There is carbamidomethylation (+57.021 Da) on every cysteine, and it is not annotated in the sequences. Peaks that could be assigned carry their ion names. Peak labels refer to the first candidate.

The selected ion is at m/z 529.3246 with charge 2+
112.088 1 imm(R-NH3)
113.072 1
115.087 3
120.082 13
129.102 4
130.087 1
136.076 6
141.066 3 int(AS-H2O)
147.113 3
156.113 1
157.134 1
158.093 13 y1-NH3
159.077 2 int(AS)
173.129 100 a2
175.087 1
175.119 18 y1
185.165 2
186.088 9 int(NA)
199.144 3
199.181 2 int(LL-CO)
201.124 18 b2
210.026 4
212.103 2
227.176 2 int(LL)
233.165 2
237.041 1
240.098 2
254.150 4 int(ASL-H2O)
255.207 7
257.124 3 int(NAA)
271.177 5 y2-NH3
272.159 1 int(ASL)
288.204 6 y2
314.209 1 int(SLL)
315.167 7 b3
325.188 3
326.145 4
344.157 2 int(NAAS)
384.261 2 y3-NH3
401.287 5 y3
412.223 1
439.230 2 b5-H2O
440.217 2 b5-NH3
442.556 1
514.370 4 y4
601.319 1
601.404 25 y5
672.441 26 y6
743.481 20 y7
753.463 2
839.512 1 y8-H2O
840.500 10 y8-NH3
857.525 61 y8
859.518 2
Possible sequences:
1. SINAASLLLR 0.99
Elemental formula: C46H84N14O14 | Calculated mass: 1056.6291 Da | Bonds covered: 8 of 9 | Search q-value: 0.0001 | Protein match: DegT/DnrJ/EryC1/StrS aminotransferase (HMPREF9195_01883, A0AA87NLL1) | Position in protein: 305-314 | Neutral mass: 1056.635 Da | Residues whose order the peaks leave open: S1-I2

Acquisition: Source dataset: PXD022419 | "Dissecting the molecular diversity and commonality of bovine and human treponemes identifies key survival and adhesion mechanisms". Digest: trypsin. Mass spectrometer used: Q Exactive.